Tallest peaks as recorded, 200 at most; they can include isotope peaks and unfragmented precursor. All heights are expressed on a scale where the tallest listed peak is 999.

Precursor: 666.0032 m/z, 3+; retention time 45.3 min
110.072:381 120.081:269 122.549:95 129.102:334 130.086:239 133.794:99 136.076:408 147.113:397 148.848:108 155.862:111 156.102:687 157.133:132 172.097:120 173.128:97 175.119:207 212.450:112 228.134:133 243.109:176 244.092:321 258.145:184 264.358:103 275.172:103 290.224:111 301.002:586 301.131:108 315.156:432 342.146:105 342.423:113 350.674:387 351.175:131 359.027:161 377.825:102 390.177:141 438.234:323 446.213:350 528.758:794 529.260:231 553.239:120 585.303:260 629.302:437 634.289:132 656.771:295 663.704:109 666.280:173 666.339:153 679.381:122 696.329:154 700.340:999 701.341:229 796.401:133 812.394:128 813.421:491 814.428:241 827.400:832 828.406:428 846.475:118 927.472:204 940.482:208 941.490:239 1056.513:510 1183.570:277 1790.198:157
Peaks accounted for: 147.113 [y1 +K]; 275.172 [y2 +Q]; 438.234 [y3 +Y]; 585.303 [y4 +F]; 827.400 [y6 +NQ]; 940.482 [y7 +I]; 1183.570 [y9 +NE]; 301.131 [b2 +HY]; 629.302 [b4 +QK[Lactyl]]; 315.156 [b4 2+]; 700.340 [b5 +A]; 350.674 [b5 2+]; 813.421 [b6 +L]; 927.472 [b7 +N]; 1056.513 [b8 +E]; 528.758 [b8 2+]; 129.102 [y1-H2O]; 130.086 [y1-NH3]; 258.145 [y2-NH3]; 696.329 [y5-NH3]; 796.401 [b6-NH3]; 228.134 [LN internal]; 243.109 [NQ internal]; 244.092 [NE internal]; 390.177 [NQF internal]; 553.239 [NQFY internal]; 110.072 [imm(H)]; 120.081 [imm(F)]; 136.076 [imm(Y)]; 351.175 [b5 2+ isotope]; 529.260 [b8 2+ isotope]; 701.341 [b5 isotope]; 814.428 [b6 isotope]; 828.406 [y6 isotope]; 941.490 [y7 isotope]
Candidate sequences: {"HYQK[Lactyl]ALNEINQFYQK": 0.90}
Modifications: lactylation on K4 | Molecular formula: C91H134N24O27 | Theoretical neutral mass: 1994.9850 Da | Intensity explained: 70% | Bonds covered: 11 of 14 | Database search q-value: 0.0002 | From protein: Alpha-S2-casein (CSN1S2, P02663) | Position in protein: 92-106 | Order taken from the database: H1-Y2, Q3-K4, N10-Q11

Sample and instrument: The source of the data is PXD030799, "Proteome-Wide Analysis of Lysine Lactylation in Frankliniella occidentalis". The analysed material came from Frankliniella sp. BIOUG14947-G11. Conditions of this sample: material: whole insect; extract: anti-lactyllysine immunoaffinity enrichment. Proteins were cut into peptides with trypsin. Fragmentation: HCD; instrument: Q Exactive HF.